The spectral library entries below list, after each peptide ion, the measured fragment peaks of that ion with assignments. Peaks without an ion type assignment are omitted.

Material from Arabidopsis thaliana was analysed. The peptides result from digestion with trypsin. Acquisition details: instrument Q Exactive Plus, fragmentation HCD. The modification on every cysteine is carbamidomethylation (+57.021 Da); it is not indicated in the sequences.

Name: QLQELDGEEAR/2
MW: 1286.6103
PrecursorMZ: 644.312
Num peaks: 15
101.071 590 a1
175.119 410 y1
214.155 558 a2
224.139 446 b2-H2O
225.123 241 b2-NH3
242.149 221 b2
246.156 516 y2
353.181 470 b3-NH3
375.197 232 y3
561.262 999 y5
676.288 546 y6
789.372 487 y7
918.416 419 y8
1029.447 223 y9-NH3
1046.474 355 y9
Confidence in the match: near certain

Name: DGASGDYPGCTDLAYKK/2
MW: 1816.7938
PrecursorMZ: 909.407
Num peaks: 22
129.102 569 y1-H2O
136.076 499 imm Y
145.061 168 a2
173.056 673 b2
216.098 195 a3
244.093 521 b3
260.088 448 int. SGD
275.208 179 y2
292.166 141 int. YK
313.114 204 b4-H2O
315.113 153 int. PGC
331.125 238 b4
370.135 166 b5-H2O
438.271 152 y3
485.166 194 b6-H2O
503.173 204 b6
509.307 231 y4
531.190 291 int. PGCTD
576.791 318 y10(2+)
622.395 257 y5
1055.517 198 y9
1152.573 999 y10
Confidence in the match: near certain

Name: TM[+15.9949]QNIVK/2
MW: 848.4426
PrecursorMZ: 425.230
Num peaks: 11
101.071 210 imm Q
129.102 837 y1-H2O
130.086 702 y1-NH3
147.113 999 y1
185.092 284 b2-CH4SO
246.181 315 y2
249.091 235 b2
473.307 158 y4
491.188 185 b4
584.342 253 y5-NH3
601.364 203 y5
Confidence in the match: near certain

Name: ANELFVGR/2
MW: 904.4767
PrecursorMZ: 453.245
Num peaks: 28
102.055 76 imm E
112.087 62 imm R-NH3
120.081 333 imm F
158.092 210 a2
169.061 395 b2-NH3
175.119 351 y1
186.087 521 b2
215.114 199 y2-NH3
215.139 60 int. EL-CO
216.098 60 int. NE-CO
219.149 192 int. FV-CO
226.083 64 int. NE-H2O
232.140 285 y2
233.164 48 int. LF-CO
243.134 76 int. EL
244.093 109 int. NE
247.144 69 int. FV
261.160 91 int. LF
298.103 265 b3-NH3
314.182 123 y3-NH3
315.130 176 b3
331.209 351 y3
357.176 40 int. NEL
390.203 41 int. ELF
461.250 64 y4-NH3
478.277 999 y4
591.361 502 y5
720.404 323 y6
Confidence in the match: near certain

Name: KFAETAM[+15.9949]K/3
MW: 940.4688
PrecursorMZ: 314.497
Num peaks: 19
101.108 74 a1
102.055 336 imm E
120.081 378 imm F
129.102 999 y1-H2O
130.086 231 y1-NH3
147.113 311 y1
230.150 220 y2-CH4SO
258.163 82 b2-H2O
259.143 112 b2-NH3
276.170 59 b2
294.148 214 y2
301.187 235 y3-CH4SO
319.212 54 a3
329.196 109 b3-H2O
330.179 116 b3-NH3
347.208 180 b3
365.185 213 y3
402.235 124 y4-CH4SO
466.232 57 y4
Confidence in the match: near certain